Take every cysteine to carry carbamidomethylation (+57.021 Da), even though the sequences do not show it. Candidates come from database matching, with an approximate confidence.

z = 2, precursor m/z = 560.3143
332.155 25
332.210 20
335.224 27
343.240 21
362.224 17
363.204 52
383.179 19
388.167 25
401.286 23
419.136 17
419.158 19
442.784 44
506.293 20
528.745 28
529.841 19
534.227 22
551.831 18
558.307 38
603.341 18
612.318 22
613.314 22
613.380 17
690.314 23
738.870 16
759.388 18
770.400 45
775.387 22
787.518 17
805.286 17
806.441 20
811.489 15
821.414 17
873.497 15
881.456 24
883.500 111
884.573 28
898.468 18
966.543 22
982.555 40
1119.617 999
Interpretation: HVIDFFK[hydroxyisobutyryl]K
Probability correct: 0.25
Next best: HVIDFFKK[hydroxyisobutyryl] (confidence 0.10)
Localization is not certain.
Interpreted peaks for the leading candidate: 332.210 is b(3)-H2O | 612.318 is b(5) | 759.388 is b(6) | 883.500 is y(6) | 982.555 is y(7)

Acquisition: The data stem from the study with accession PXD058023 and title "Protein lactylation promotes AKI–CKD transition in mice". Sampled organism(s): Mus musculus. The sample was digested using trypsin. Instrument = timsTOF Pro. Processing: isotope clusters collapsed and converted to charge 1; other peaks left as measured.